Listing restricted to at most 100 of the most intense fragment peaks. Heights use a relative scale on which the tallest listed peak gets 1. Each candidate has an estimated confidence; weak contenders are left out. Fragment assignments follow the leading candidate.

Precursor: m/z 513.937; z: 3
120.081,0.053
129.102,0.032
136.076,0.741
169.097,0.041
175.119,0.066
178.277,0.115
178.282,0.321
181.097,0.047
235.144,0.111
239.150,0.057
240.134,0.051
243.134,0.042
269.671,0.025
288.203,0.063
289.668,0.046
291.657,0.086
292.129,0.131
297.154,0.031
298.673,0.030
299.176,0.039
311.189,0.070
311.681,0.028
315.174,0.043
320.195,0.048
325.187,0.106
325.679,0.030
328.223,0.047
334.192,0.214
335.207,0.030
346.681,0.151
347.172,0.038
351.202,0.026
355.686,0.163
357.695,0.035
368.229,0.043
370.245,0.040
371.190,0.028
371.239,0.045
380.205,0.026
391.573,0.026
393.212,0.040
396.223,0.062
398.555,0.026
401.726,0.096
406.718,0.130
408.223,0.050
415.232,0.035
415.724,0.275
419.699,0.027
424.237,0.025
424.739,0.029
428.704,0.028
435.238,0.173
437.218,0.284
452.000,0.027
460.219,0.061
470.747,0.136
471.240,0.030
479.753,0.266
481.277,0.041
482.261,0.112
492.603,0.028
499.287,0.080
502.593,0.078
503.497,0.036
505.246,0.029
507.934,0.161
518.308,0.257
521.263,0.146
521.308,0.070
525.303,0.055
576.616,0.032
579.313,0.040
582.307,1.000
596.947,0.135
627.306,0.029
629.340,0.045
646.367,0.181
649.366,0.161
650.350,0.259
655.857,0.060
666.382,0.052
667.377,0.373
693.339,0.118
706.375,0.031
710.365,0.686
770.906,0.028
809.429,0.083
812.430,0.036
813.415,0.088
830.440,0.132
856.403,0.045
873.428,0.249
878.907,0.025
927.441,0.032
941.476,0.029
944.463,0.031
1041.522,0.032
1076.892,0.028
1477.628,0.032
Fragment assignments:
y_1 +R: 175.119
y_2 +L: 288.203
y_3 +M[+15.9949]: 435.238
y_4 +F: 582.307
y_4 2+: 291.657
y_5 +Q: 710.365
y_5 2+: 355.686
y_6 +Y: 873.428
y_6 2+: 437.218
y_7 +A: 944.463
y_8 +P: 1041.522
y_8 2+: 521.263
y_11 2+ +KLE: 706.375
b_3 +QKL: 370.245
b_4 +E: 499.287
b_5 2+ +P: 298.673
b_6 +A: 667.377
b_6 2+: 334.192
b_7 +Y: 830.440
b_7 2+: 415.724
b_8 2+ +Q: 479.753
y_3-CH4SO: 371.239
y_4-CH4SO: 518.308
y_5-CH4SO: 646.367
y_5-NH3: 693.339
y_5-NH3 2+: 347.172
y_6-CH4SO: 809.429
y_6-NH3: 856.403
y_6-NH3 2+: 428.704
y_7-NH3: 927.441
b_2-H2O: 239.150
b_2-NH3: 240.134
b_2-H2O 2+: 120.081
b_4-H2O: 481.277
b_4-NH3: 482.261
b_5-NH3: 579.313
b_5-H2O 2+: 289.668
b_6-H2O: 649.366
b_6-NH3: 650.350
b_6-H2O 2+: 325.187
b_6-NH3 2+: 325.679
b_7-H2O: 812.430
b_7-NH3: 813.415
b_7-H2O 2+: 406.718
b_8-NH3: 941.476
b_8-H2O 2+: 470.747
b_8-NH3 2+: 471.240
parent-CH4SO 3+: 492.603
parent-H2O 3+: 507.934
int. PA: 169.097
int. LE: 243.134
int. YQ: 292.129
int. PAYQ: 460.219
Y immonium: 136.076
Putative peptide: QKLEPAYQFM[+15.9949]LR
Reliability: confident
Could also be: none close
Modified residues: oxidation on M10; Intensity explained: 76%; Bond coverage: 10 of 11; Source protein: Sulfite reductase [NADPH] hemoprotein beta-component (cysI, O32213)

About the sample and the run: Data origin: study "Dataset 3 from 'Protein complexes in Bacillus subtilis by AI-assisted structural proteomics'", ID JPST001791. The sample originates from Bacillus subtilis subsp. subtilis str. 168. The sample: strain: 168; material: cells, soluble proteome; treatment: in-cell crosslinking with DSSO; extract: crosslinked peptides enriched by cation exchange and size exclusion chromatography. Digest: trypsin. Instrument used: Orbitrap Fusion Lumos.